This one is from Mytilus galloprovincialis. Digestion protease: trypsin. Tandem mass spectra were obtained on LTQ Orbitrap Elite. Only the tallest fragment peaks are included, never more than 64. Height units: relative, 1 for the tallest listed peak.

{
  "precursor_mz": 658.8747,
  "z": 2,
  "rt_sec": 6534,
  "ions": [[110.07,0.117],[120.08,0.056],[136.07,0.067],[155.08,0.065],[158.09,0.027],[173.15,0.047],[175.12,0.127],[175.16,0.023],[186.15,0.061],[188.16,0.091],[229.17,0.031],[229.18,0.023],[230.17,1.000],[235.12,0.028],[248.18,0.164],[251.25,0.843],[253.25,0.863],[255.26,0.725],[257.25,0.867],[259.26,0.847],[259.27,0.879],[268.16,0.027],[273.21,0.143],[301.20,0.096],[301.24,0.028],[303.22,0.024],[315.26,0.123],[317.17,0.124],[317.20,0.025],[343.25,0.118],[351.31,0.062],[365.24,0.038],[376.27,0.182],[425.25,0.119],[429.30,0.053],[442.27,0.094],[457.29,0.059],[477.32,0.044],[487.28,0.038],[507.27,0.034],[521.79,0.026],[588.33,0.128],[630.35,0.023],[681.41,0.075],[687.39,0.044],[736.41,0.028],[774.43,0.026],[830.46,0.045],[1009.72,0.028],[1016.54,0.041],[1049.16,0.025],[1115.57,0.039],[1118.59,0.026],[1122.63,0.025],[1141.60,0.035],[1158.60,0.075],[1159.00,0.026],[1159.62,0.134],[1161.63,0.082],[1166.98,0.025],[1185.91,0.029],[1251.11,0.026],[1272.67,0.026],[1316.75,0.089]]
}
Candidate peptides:
1. [TMT6plex]-AWTVSTPGIR, 0.90
Chemical formula: C57[13C]4H98N15[15N]O16; Explained intensity: 21%; Bond coverage: 7 of 9; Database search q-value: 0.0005; Measured neutral mass: 1315.735 Da
Peak labels:
y1-17	158.09
y1	175.12
intact tag	230.17
a1	273.21
b1	301.20
y4-17	425.25
y4	442.27
b2	487.28
b3	588.33
y6	630.35
b4	687.39
b5	774.43
y8	830.46
y9	1016.54
precursor	1316.75